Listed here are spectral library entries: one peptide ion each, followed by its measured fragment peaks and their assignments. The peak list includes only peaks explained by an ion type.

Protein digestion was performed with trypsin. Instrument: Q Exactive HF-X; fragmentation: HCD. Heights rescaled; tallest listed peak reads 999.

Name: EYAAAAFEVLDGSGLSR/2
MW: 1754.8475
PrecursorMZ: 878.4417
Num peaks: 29
120.083 158 imm F
136.078 251 imm Y
207.116 345 int(YA-CO)
214.121 158 int(AAA)
235.111 277 int(YA)
262.154 137 y2
265.122 413 a2
275.106 126 b2-H2O
293.117 397 b2
306.149 141 int(YAA)
346.144 632 b3-H2O
364.155 625 b3
417.182 404 b4-H2O
432.266 152 y4
435.193 347 b4
478.238 138 a5
488.220 367 b5-H2O
506.232 303 b5
559.257 229 b6-H2O
576.318 894 y6
577.266 141 b6
691.346 579 y7
804.431 687 y8
903.501 580 y9
1032.546 685 y10
1179.616 999 y11
1250.654 807 y12
1321.693 424 y13
1392.734 219 y14
Match confidence: confident

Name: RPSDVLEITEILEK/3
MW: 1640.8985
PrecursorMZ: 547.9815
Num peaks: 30
102.057 258 imm E
129.104 116 y1-H2O
130.088 61 y1-NH3
147.115 128 y1
197.131 76 int(IT-H2O)
215.142 189 int(IT)
231.100 142 int(TE)
243.137 142 int(LE)
258.148 106 y2-H2O
276.159 147 y2
326.175 80 int(EIT-H2O)
334.694 61 b6++
344.185 172 int(EIT)
366.713 52 y6++
389.244 229 y3
399.217 77 b7++
456.225 591 b4
473.230 55 int(EITE)
502.329 242 y4
555.296 999 b5
631.374 246 y5
640.387 106 a6
668.381 543 b6
732.423 669 y6
769.430 98 a7
797.425 826 b7
845.507 334 y7
910.513 71 b8
956.547 82 y8-H2O
974.548 220 y8
Match confidence: confident

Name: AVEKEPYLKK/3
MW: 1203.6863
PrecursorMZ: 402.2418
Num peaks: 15
129.104 999 y1-H2O
130.088 166 y1-NH3
136.077 101 imm Y
143.120 622 a2
147.115 343 y1
171.115 136 b2
275.211 115 y2
369.184 81 int(EKE-H2O)
387.192 76 int(EKE)
388.295 81 y3
508.800 285 y8-H2O++
517.805 125 y8++
567.339 84 y9++
648.415 217 y5
777.467 79 y6
Match confidence: confident